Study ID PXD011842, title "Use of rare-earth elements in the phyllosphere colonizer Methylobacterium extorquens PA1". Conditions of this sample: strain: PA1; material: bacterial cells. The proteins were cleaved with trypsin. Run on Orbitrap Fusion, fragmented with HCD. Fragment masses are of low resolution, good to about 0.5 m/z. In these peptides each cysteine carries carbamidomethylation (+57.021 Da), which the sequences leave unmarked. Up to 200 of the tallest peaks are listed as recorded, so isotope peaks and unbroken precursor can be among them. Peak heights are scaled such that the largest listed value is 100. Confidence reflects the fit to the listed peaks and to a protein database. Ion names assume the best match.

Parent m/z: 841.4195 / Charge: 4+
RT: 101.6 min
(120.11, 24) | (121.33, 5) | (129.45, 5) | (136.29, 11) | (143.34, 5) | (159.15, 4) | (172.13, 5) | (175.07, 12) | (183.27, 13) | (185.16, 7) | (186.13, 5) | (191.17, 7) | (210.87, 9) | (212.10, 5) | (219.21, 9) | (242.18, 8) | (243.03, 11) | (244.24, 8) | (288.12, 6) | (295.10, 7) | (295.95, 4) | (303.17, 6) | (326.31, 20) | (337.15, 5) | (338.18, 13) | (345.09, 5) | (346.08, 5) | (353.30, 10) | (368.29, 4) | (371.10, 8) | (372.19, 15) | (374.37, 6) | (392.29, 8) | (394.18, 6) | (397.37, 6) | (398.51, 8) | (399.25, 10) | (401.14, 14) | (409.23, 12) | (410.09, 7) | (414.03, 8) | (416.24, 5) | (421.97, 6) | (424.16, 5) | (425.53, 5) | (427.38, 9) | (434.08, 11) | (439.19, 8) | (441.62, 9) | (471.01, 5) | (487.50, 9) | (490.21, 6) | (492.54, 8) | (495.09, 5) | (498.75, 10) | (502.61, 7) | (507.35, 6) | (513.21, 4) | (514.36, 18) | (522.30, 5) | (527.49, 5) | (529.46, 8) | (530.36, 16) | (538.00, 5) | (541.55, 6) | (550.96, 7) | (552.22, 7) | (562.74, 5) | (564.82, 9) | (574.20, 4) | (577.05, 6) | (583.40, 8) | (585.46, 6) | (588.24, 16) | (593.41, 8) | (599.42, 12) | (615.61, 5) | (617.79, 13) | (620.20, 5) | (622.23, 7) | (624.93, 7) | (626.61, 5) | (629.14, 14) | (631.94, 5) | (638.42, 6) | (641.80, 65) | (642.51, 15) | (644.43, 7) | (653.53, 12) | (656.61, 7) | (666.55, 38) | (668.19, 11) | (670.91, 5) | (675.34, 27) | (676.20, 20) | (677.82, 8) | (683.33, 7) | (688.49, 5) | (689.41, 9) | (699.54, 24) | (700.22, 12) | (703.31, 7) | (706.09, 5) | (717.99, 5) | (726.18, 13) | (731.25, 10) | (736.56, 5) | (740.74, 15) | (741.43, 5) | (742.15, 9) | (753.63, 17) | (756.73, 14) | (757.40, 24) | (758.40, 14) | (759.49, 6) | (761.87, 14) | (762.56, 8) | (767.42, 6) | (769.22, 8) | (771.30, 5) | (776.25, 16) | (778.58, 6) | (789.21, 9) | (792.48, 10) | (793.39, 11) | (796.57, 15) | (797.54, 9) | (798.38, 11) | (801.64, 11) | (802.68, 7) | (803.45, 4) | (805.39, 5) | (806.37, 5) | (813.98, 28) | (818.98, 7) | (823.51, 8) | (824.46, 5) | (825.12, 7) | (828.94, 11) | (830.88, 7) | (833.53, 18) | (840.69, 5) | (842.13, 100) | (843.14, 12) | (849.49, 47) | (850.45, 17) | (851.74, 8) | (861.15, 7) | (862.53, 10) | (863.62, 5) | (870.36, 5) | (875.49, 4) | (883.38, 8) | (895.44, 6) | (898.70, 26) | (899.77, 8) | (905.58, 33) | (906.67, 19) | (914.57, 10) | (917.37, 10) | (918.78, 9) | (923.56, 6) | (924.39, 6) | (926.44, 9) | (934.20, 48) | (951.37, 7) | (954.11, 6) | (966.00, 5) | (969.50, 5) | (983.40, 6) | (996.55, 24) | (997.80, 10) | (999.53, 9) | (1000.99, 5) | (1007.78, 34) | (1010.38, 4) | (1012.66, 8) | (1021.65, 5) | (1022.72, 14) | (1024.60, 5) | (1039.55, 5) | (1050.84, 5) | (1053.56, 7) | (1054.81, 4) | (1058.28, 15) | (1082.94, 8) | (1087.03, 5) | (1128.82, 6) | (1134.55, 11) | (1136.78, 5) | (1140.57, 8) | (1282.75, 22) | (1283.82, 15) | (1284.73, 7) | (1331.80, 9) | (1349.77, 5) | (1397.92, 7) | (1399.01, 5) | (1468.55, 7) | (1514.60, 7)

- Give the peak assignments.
  372.19 y3 +KPK, 914.57 y7, 1128.82 y9 +TI, 1282.75 y11 +PG, 641.80 y11(2+), 1397.92 y12 +D, 699.54 y12(2+), 898.70 y16(2+), 934.20 y17(2+) +A, 1007.78 y18(2+) +F, 1058.28 y19(2+) +T, 175.07 b1 +[+43.0058]-M, 338.18 b2 +Y, 588.24 b4 +IH, 689.41 b5 +T, 776.25 b6 +S, 1134.55 b9 +FPN, 624.93 b10(2+) +N, 1349.77 b11 +T, 675.34 b11(2+), 120.11 Imm-F, 159.15 Imm-W, 1283.82 y11+i, 1399.01 y12+i

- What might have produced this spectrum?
  [+43.0058]-MYIHTSFPNNTFALGLDDPGTILWQDKPK [probable]

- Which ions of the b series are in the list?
  b1, b2, b4, b5, b6, b9, b10 and b11.

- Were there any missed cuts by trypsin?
  Zero missed sites.